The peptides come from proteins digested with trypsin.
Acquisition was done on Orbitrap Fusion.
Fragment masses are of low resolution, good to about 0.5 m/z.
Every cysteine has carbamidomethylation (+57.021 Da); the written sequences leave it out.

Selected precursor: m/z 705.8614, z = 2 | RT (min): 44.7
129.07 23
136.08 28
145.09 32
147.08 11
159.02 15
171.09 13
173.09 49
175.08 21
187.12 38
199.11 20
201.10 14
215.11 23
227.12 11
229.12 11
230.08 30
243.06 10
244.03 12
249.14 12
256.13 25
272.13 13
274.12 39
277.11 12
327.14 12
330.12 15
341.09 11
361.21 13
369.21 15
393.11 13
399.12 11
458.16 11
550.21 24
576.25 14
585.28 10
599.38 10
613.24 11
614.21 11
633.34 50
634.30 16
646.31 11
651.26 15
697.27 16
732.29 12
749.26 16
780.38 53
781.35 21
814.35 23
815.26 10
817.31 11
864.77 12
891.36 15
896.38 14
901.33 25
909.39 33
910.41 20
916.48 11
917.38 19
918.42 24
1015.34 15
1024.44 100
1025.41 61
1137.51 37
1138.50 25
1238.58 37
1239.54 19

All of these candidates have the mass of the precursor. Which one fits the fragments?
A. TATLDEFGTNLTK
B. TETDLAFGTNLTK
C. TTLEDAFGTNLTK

A; TATLDEFGTNLTK.

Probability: 99%
Interpreted peaks: y1 at 147.08, y3 at 361.21, y5 at 576.25, y6 at 633.34, y7 at 780.38, y8 at 909.39, y9 at 1024.44, y10 at 1137.51, y11 at 1238.58, b2 at 173.09, b3 at 274.12, y1-H2O at 129.07, y2-H2O at 230.08, b3-H2O at 256.13, b4-H2O at 369.21, b6-H2O at 613.24, b8-H2O at 817.31, b9-H2O at 918.42, a2 at 145.09, y6 13C at 634.30, y7 13C at 781.35, y8 13C at 910.41, y9 13C at 1025.41, y10 13C at 1138.50, y11 13C at 1239.54